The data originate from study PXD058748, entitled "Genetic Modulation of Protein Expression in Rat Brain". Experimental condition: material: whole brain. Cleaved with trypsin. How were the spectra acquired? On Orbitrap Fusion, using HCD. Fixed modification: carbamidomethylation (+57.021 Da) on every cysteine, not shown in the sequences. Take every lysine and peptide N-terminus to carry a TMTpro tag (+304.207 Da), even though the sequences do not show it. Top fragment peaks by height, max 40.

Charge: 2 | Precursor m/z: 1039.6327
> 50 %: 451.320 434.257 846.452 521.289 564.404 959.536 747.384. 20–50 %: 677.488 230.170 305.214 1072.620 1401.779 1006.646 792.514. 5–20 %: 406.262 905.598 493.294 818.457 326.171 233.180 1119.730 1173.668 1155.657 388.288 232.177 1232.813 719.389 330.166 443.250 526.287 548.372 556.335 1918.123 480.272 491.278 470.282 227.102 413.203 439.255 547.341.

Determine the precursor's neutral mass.
Computed: 2077.251 Da. Method: (m/z − 1.00728) × 2.

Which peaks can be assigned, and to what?
| m/z | ion |
|---|---|
| 227.102 | int. PE |
| 305.214 | whole tag |
| 326.171 | int. PEV |
| 330.166 | int. TLD |
| 406.262 | a(1) |
| 413.203 | int. SPEV |
| 434.257 | b(1) |
| 439.255 | int. PEVL |
| 443.250 | int. LTLD |
| 451.320 | y(1) |
| 493.294 | a(2) |
| 521.289 | b(2) |
| 564.404 | y(2) |
| 677.488 | y(3) |
| 719.389 | a(4) |
| 747.384 | b(4) |
| 792.514 | y(4) |
| 818.457 | a(5) |
| 846.452 | b(5) |
| 905.598 | y(5) |
| 959.536 | b(6) |
| 1006.646 | y(6) |
| 1072.620 | b(7) |
| 1119.730 | y(7) |
| 1155.657 | b(8)-H2O |
| 1173.668 | b(8) |
| 1232.813 | y(8) |
| 1401.779 | b(10) |

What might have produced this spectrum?
ESPEVLLTLDILK (confident, 99%)